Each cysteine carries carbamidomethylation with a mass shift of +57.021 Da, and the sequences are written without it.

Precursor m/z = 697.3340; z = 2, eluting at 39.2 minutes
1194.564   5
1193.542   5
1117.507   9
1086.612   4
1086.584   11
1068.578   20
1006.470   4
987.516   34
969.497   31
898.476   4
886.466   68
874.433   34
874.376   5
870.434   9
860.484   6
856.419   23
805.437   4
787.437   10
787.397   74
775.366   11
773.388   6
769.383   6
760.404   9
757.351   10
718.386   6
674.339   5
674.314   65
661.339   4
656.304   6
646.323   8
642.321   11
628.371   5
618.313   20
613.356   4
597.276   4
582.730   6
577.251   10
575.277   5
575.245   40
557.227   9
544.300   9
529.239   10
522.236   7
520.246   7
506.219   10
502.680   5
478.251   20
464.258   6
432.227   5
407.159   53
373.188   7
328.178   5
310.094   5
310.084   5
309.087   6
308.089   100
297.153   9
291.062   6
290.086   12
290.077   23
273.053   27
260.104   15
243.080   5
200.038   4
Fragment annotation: {"y2+": 308.089, "y3+": 407.159, "y4+": 520.246, "y11+": 1193.542, "b8+": 775.366, "b9+": 874.433, "b10+": 987.516, "b11+": 1086.584, "y2-H2O+": 290.077, "b7-H2O+": 642.321, "b8-H2O+": 757.351, "b9-H2O+": 856.419, "b10-H2O+": 969.497, "b11-H2O+": 1068.578, "int(PAGA)": 297.153, "int(IVC)": 373.188, "int(PAGAYD)": 575.245}
Ranked matches:
- TVPAGAYDVIVCE	very likely, 90%
Calculated monoisotopic mass: 1392.6595 Da
Precursor error: -4.4 ppm
Measured neutral mass: 1392.653 Da
Cleavage: one end was not made by the enzyme

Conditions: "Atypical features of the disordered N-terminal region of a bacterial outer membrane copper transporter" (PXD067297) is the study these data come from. Sample: Caulobacter vibrioides NA1000. Recorded for this sample: strain: NA1000; medium: PYE. Cleaved with trypsin. The peptides were measured on timsTOF Pro.